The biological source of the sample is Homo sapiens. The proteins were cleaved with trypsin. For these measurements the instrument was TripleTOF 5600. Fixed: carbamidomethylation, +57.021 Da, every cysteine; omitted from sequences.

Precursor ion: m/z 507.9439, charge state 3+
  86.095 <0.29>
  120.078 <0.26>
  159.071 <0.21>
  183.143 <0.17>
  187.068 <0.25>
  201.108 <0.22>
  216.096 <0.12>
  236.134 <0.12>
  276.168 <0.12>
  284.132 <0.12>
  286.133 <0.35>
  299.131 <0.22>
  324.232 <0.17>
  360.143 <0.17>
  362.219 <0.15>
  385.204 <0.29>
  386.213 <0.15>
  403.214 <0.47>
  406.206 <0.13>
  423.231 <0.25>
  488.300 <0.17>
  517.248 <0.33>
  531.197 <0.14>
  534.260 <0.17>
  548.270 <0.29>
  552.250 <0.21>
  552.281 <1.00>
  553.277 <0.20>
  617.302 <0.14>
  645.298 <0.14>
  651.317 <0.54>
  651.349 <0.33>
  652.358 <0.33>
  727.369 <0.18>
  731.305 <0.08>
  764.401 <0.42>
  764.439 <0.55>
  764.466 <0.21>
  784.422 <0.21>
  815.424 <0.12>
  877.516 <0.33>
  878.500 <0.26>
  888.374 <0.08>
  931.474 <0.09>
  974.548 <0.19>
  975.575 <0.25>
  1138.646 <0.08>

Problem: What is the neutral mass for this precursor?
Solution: The calculation (m/z − 1.00728) × 3 returns 1520.810 Da.

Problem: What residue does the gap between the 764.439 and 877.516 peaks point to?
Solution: The gap is 113.077, which matches leucine or isoleucine (L/I), residue mass 113.084.

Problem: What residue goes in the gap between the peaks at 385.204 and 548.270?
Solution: The spacing of 163.066 matches tyrosine (Y), whose residue mass is 163.063.

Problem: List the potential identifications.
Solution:
  DAVVYPILVEFTR (prob. 99%)

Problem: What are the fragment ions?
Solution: 276.168 = y2 +TR | 423.231 = y3 +F | 552.281 = y4 +E | 651.349 = y5 +V | 764.439 = y6 +L | 877.516 = y7 +I | 974.548 = y8 +P | 187.068 = b2 +DA | 385.204 = b4 +VV | 548.270 = b5 +Y | 406.206 = y3-NH3 | 534.260 = y4-H2O | 86.095 = Imm-L/I | 120.078 = Imm-F

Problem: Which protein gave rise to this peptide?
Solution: Hypoxia up-regulated protein 1 (HYOU1, Q9Y4L1), residues 439 to 451.

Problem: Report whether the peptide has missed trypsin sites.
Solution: No missed sites.

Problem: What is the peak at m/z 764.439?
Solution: m/z 764.439 is identified as y6, representing the last 6 residues (LVEFTR), charge 1+.

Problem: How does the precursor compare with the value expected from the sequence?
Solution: The mass error is -9.2 ppm, as the calculated m/z is 507.9486.